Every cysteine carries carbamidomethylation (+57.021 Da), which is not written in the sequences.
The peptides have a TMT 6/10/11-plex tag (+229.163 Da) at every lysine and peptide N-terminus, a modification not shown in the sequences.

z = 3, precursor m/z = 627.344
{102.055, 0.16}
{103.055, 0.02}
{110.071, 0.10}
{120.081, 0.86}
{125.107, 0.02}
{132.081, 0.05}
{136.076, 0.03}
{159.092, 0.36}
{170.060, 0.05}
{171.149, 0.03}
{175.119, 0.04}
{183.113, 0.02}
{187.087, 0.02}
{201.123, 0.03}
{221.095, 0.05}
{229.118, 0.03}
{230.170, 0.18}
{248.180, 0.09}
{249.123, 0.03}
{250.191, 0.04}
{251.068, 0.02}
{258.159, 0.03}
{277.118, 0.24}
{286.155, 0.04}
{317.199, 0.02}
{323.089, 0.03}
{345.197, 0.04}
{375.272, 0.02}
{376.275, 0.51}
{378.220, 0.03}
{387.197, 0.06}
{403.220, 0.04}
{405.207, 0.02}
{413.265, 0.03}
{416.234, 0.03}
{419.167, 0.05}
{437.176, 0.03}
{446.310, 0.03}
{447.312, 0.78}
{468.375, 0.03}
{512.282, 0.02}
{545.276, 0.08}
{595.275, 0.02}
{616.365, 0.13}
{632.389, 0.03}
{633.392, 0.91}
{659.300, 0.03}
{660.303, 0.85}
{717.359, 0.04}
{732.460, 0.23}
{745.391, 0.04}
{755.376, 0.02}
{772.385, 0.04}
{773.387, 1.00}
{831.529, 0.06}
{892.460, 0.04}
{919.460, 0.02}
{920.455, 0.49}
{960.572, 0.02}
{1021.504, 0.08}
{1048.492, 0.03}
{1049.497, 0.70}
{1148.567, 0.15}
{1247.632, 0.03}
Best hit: DAEDIFEVVWAK (99%)
Modifications: only the fixed ones
Chemical formula: C82[13C]8H136N16[15N]2O25
Calculated mass: 1879.0133 Da
Matched intensity: 88%
Bond coverage: 11 of 11
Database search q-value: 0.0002
Protein's organism: Staphylococcus aureus
Measured neutral mass: 1879.010 Da
Stretches of unproven order: none
Matched peaks: y1 (376.275), y2 (447.312), y3 (633.392), y3^2 (317.199), y4 (732.460), y5 (831.529), y6 (960.572), b1 (345.197), b2 (416.234), b3 (545.276), b4 (660.303), b5 (773.387), b6 (920.455), b7 (1049.497), b8 (1148.567), b9 (1247.632), y3-17 (616.365), b5-18 (755.376), a5 (745.391), a6 (892.460), a7 (1021.504), int(DI-28) (201.123), int(DI) (229.118), int(FE-28) (249.123), int(VW-28) (258.159), int(FE) (277.118), int(VW) (286.155), imm(E) (102.055), imm(F) (120.081), imm(W) (159.092), cleaved tag (230.170)

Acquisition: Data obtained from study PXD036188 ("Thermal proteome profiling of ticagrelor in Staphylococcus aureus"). Organism(s): Staphylococcus aureus. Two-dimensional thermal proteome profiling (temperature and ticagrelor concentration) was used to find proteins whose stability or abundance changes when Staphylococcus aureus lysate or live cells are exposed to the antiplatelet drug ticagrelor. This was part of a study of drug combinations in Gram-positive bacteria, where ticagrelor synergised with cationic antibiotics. Conditions of this sample: tmt mix: ticagrelor doses and temperatures (2D thermal proteome profiling). Protease for the digest: trypsin. Instrument of acquisition: Q Exactive.